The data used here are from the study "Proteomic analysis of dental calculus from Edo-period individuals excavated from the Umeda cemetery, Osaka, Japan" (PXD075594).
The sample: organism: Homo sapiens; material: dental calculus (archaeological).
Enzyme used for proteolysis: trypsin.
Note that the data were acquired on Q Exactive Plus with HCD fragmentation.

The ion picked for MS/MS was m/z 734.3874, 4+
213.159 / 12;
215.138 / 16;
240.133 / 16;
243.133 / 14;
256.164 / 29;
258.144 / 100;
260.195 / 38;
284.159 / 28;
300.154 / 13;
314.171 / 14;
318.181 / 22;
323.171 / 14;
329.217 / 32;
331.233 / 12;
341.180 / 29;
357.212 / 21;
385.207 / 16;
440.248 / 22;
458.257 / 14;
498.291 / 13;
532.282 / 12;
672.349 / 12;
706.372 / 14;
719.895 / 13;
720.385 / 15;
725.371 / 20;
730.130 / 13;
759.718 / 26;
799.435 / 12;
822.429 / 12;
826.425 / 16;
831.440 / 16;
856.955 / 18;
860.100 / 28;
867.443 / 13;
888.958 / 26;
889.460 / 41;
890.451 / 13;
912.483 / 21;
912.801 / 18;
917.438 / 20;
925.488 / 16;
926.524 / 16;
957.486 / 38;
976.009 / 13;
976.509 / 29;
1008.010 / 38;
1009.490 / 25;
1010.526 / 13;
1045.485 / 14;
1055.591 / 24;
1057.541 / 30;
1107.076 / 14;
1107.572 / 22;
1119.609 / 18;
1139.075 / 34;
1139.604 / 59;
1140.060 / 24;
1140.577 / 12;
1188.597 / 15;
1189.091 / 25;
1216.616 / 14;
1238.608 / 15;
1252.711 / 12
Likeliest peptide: SLGVTTVYVTHDQTEALTM[Oxidation]GDRIAVLK, 0.90
Mods: oxidation on M19; Calculated monoisotopic mass: 2933.5168 Da; Precursor error: +1.2 ppm; Intensity explained: 55%; Bond coverage: 12 of 26; Precursor neutral mass: 2933.520 Da; Stretches of unproven order: S1-G3, Q13-L17, T18-V25, L26-K27
Peak assignments:
213.159 / 12 <none>;
215.138 / 16 <none>;
240.133 / 16 <b(3)-H2O>;
243.133 / 14 <none>;
256.164 / 29 <none>;
258.144 / 100 <b(3)>;
260.195 / 38 <y(2)>;
284.159 / 28 <none>;
300.154 / 13 <none>;
314.171 / 14 <internal-EAL>;
318.181 / 22 <none>;
323.171 / 14 <none>;
329.217 / 32 <a(4)>;
331.233 / 12 <none>;
341.180 / 29 <none>;
357.212 / 21 <b(4)>;
385.207 / 16 <none>;
440.248 / 22 <b(5)-H2O>;
458.257 / 14 <b(5)>;
498.291 / 13 <none>;
532.282 / 12 <none>;
672.349 / 12 <y(18)+++>;
706.372 / 14 <none>;
719.895 / 13 <none>;
720.385 / 15 <none>;
725.371 / 20 <none>;
730.130 / 13 <p-NH3++++>;
759.718 / 26 <y(20)+++>;
799.435 / 12 <none>;
822.429 / 12 <y(15)-H2O++>;
826.425 / 16 <y(22)+++>;
831.440 / 16 <y(15)++>;
856.955 / 18 <y(16)-CH4SO++>;
860.100 / 28 <y(23)+++>;
867.443 / 13 <none>;
888.958 / 26 <y(16)++>;
889.460 / 41 <y(16)++ isotope>;
890.451 / 13 <none>;
912.483 / 21 <none>;
912.801 / 18 <none>;
917.438 / 20 <none>;
925.488 / 16 <y(17)-CH4SO++>;
926.524 / 16 <none>;
957.486 / 38 <y(17)++>;
976.009 / 13 <y(18)-CH4SO++>;
976.509 / 29 <y(18)-CH4SO++ isotope>;
1008.010 / 38 <y(18)++>;
1009.490 / 25 <none>;
1010.526 / 13 <none>;
1045.485 / 14 <none>;
1055.591 / 24 <none>;
1057.541 / 30 <y(19)++>;
1107.076 / 14 <y(20)-CH4SO++>;
1107.572 / 22 <y(20)-CH4SO++ isotope>;
1119.609 / 18 <y(10)>;
1139.075 / 34 <y(20)++>;
1139.604 / 59 <none>;
1140.060 / 24 <none>;
1140.577 / 12 <none>;
1188.597 / 15 <y(21)++>;
1189.091 / 25 <y(21)++ isotope>;
1216.616 / 14 <none>;
1238.608 / 15 <none>;
1252.711 / 12 <none>